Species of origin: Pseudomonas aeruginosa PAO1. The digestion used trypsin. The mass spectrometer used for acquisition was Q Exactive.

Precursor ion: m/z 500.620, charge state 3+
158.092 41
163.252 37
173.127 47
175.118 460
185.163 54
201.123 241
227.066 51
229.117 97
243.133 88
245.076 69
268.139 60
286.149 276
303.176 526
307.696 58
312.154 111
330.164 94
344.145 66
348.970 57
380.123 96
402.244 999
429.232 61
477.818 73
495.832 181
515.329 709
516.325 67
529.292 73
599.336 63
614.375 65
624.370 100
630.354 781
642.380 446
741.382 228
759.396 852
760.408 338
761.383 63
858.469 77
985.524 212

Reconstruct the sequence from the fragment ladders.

From precursor m/z 500.620 and charge 3+, the neutral mass comes to 1498.838 Da.

We read the y series from the C-terminus, starting from water plus a proton (19.018):
y1 175.118: +156.100 = R
y2 303.176: +128.058 = Q
y3 402.244: +99.068 = V
y4 515.329: +113.085 = L/I
y5 630.354: +115.025 = D
y6 759.396: +129.042 = E
y7 858.469: +99.073 = V
Last y ion to MH+: 641.38 = a stretch of undetermined residues

We read the b series from the N-terminus, starting from a proton (1.007):
b ion 529.292: +528.285 = a stretch of undetermined residues
b ion 642.380: +113.088 = L/I
b ion 985.524: +343.144 = a stretch of undetermined residues

That gives <528.285>LVEDLVQR; these steps do not settle the rest. Each L may be isoleucine.

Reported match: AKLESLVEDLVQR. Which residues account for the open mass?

- AKLES: calculated 528.291, observed 528.285
Calculated mass 1498.836 Da; observed 1498.838 Da.

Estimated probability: 0.99
Peaks accounted for: {"158.092": "y(1)-NH3", "173.127": "int. SL-CO", "175.118": "y(1)", "201.123": "int. SL", "227.066": "int. ED-H2O", "229.117": "int. VE", "243.133": "int. LE", "245.076": "int. ED", "286.149": "y(2)-NH3", "303.176": "y(2)", "312.154": "int. LES-H2O", "330.164": "int. LES", "344.145": "int. VED", "402.244": "y(3)", "429.232": "int. ESLV", "515.329": "y(4)", "529.292": "b(5)", "599.336": "b(11) 2+", "624.370": "b(6)-H2O", "630.354": "y(5)", "642.380": "b(6)", "741.382": "y(6)-H2O", "759.396": "y(6)", "858.469": "y(7)", "985.524": "b(9)"}